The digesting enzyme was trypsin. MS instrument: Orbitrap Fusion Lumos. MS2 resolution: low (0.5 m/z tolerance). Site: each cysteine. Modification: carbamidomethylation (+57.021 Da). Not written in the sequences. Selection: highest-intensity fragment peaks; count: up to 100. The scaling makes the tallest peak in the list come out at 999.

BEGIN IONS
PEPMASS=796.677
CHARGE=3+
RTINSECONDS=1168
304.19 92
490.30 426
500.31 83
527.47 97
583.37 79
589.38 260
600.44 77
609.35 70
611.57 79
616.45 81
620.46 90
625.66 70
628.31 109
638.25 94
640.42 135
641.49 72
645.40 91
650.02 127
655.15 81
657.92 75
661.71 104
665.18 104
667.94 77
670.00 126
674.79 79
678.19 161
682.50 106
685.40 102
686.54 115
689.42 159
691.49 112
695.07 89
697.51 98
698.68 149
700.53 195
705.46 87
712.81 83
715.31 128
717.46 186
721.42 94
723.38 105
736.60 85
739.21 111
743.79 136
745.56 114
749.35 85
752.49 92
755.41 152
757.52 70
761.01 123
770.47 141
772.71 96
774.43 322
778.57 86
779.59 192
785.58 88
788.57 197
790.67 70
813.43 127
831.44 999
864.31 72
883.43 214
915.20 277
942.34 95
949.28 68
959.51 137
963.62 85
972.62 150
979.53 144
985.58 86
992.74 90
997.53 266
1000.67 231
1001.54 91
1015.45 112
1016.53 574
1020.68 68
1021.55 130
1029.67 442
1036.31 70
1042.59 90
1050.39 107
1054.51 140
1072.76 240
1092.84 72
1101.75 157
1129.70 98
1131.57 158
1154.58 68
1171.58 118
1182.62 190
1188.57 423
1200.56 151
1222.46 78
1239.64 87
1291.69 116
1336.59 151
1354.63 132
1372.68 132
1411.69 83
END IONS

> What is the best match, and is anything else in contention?
EGGSGGDGRGANGQGDGQGGQVGEER (confidence 99%)

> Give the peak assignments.
304.19 y2
490.30 y4
589.38 y5
620.46 b15-H2O++
667.94 y21+++
715.31 b17++
717.46 y6
755.41 b9-H2O
757.52 y7-NH3
770.47 b18-H2O++
774.43 y7
779.59 b18++
813.43 y8-H2O or b10-NH3
831.44 y8
883.43 b11-H2O
915.20 y19++
959.51 y9
972.62 y20++
1015.45 b12
1016.53 y10
1020.68 y22-H2O++
1029.67 y22++
1054.51 b13-H2O
1101.75 y24++
1131.57 y11
1171.58 y12-NH3
1188.57 y12
1200.56 b14
1354.63 b16-H2O
1372.68 b16

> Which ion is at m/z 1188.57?
m/z 1188.57 corresponds to y12, i.e. the last 12 residues (GDGQGGQVGEER), charge 1+.

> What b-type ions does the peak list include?
b12, b14, b16, b17 and b18.